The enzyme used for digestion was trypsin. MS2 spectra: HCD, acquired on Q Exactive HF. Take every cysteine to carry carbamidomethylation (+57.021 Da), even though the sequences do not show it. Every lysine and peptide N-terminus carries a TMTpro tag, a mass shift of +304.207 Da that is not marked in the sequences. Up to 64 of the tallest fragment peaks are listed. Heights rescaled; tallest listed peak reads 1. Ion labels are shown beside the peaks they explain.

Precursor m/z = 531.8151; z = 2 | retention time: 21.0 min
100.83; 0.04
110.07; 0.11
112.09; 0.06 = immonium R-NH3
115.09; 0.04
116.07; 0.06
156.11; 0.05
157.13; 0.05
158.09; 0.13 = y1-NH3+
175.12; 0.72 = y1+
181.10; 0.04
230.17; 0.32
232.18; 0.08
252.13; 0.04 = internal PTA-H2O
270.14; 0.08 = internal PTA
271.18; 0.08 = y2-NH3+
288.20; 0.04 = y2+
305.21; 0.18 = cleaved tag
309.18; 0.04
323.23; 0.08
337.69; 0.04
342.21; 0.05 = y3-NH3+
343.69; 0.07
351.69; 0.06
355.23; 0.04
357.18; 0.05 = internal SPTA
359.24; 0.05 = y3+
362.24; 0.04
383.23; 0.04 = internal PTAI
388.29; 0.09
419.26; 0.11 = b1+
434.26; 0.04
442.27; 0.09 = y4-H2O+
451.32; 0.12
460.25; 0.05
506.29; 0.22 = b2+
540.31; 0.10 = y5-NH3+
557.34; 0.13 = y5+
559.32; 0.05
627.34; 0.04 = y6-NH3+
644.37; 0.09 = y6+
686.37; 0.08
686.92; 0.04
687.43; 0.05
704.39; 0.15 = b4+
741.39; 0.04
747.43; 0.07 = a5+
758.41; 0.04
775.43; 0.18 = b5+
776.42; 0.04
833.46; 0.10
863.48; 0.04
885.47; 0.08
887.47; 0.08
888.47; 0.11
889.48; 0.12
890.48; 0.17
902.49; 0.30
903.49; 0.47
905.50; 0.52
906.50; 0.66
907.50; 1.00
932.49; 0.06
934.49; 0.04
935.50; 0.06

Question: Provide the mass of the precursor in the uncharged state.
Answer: 1061.616 Da, i.e. (m/z − 1.00728) × 2.

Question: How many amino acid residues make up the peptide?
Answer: 7 residues long.

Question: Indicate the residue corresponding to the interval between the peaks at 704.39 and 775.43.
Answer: A difference of 71.04 is observed; it matches alanine (A), residue mass 71.04.

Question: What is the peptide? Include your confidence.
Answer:
1. NSPTAIR (near certain, 98%)